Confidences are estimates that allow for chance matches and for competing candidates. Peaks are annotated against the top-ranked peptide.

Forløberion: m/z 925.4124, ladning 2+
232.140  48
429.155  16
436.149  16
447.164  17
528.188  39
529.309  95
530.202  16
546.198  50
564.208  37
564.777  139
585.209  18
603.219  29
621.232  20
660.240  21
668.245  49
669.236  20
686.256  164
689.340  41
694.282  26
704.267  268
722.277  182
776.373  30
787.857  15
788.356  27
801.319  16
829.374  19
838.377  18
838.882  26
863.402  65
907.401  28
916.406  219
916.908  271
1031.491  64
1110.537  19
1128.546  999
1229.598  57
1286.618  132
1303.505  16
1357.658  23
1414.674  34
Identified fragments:
y_2 +GR: 232.140
y_5 +PSL: 529.309
y_6 +C[Carbamidomethyl]: 689.340
y_7 +S: 776.373
y_8 +S: 863.402
y_10 +PA: 1031.491
y_11 +P: 1128.546
y_11^2: 564.777
y_12 +T: 1229.598
y_13 +G: 1286.618
y_14 +A: 1357.658
y_15 +G: 1414.674
y_16^2 +C[Carbamidomethyl]: 787.857
y_17^2 +T: 838.377
b_4: 436.149
b_6 +GA: 564.208
b_7 +G: 621.232
b_8 +T: 722.277
y_11-H2O: 1110.537
y_17-H2O^2: 829.374
b_6-H2O: 546.198
b_7-H2O: 603.219
b_8-H2O: 704.267
b_9-H2O: 801.319
b_14-H2O: 1303.505
a_8: 694.282
p-H2O^2: 916.406
y_16^2 M+1: 788.356
y_17^2 M+1: 838.882
p-H2O^2 M+1: 916.908
Possible peptides: {"SSTC[Carbamidomethyl]GAGTPPASSC[Carbamidomethyl]PSLGR": "99%"}
PTMs: carbamidomethylation on C4 and carbamidomethylation on C14
Share of listed intensity explained: 89%
Observed mass: 1848.810 Da

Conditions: Which fragmentation method? HCD. These are synthetic peptides, not a digest.